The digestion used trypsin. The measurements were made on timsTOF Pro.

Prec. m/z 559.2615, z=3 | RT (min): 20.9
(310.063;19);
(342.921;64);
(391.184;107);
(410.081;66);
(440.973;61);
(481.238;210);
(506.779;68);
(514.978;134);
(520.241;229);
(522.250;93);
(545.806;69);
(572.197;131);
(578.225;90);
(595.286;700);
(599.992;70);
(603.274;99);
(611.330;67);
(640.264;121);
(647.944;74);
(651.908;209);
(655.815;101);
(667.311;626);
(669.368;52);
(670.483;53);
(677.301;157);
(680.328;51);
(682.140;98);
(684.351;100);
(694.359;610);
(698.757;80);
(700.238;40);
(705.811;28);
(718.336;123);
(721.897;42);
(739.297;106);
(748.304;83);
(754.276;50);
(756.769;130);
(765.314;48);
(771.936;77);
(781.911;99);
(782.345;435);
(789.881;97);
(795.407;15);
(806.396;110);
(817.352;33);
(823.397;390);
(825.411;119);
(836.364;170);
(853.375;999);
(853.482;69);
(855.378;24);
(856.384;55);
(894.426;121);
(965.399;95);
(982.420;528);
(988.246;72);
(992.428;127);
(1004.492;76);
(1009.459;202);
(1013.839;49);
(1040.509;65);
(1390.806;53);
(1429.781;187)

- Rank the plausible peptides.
  THLENVEADFEDTR (99%)

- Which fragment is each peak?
  y7 (853.375); b5 (595.286); y5 (667.311); b6 (694.359); y8 (982.420); y6 (782.345); b7 (823.397); y4 (520.241); b4 (481.238); b9 (1009.459); y7-NH3 (836.364); b9-NH3 (992.428); b8 (894.426); y8-NH3 (965.399); y6-NH3 (765.314); a7 (795.407)

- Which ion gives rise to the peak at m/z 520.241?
  m/z 520.241 is labelled y4, which refers to the last 4 residues (EDTR), charge 1+.